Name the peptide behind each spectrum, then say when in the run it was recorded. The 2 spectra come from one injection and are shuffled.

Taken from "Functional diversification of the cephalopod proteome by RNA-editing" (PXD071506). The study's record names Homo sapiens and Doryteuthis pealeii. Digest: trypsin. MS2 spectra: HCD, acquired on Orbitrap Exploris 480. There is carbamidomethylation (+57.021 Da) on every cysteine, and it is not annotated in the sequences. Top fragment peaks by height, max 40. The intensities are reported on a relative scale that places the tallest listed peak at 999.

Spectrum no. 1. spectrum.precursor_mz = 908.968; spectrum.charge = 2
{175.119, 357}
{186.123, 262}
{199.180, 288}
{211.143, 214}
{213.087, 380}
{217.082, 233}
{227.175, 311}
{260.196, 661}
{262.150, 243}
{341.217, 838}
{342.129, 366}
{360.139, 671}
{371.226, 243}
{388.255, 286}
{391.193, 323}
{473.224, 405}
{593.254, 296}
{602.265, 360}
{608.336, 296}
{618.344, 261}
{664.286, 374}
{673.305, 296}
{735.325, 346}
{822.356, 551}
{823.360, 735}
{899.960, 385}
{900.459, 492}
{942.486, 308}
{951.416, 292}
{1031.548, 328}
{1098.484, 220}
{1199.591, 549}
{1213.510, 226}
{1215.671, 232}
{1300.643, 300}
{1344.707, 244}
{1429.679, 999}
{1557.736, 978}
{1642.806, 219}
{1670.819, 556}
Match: (+42.01)-TSELEALRQETEQLK
Confidence: 99%
Not ruled out: none in contention
Labelled peaks: 213.087 is b2-18; 217.082 is SE internal; 260.196 is y2; 342.129 is b3-18; 360.139 is b3; 371.226 is y3-17; 388.255 is y3; 473.224 is b4; 602.265 is b5; 608.336 is y10^2; 618.344 is y5; 673.305 is b6; 899.960 is p-18^2; 900.459 is p-17^2; 942.486 is b8; 1031.548 is y8; 1199.591 is b10; 1215.671 is y10; 1300.643 is b11; 1344.707 is y11; 1429.679 is b12; 1557.736 is b13; 1670.819 is b14
Recorded at 88.9 min

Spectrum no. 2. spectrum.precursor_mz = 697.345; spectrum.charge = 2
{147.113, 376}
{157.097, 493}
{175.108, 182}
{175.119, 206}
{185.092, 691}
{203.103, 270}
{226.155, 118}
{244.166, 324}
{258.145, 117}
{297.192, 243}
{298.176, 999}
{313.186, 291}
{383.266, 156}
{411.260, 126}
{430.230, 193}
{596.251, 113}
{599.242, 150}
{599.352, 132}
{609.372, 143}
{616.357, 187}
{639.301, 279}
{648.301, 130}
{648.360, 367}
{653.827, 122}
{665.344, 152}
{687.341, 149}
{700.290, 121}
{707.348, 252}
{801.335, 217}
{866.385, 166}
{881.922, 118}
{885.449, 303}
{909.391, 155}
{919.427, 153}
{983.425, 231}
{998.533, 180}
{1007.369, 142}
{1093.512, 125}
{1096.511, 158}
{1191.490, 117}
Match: SPIIM(+15.99)EPAKS(+79.97)PK
Confidence: 99%
Not ruled out: none in contention
Labelled peaks: 147.113 is y1; 157.097 is a2; 185.092 is b2; 226.155 is y2-18; 244.166 is y2; 297.192 is PAK internal; 298.176 is b3; 313.186 is y3-98; 383.266 is a4; 411.260 is b4; 609.372 is y6-98; 648.360 is p-98^2; 653.827 is y11^2; 665.344 is p-64^2; 687.341 is b6; 707.348 is y6; 885.449 is y8-98; 919.427 is y8-64; 983.425 is y8; 998.533 is y9-98; 1096.511 is y9
Recorded at 34.3 min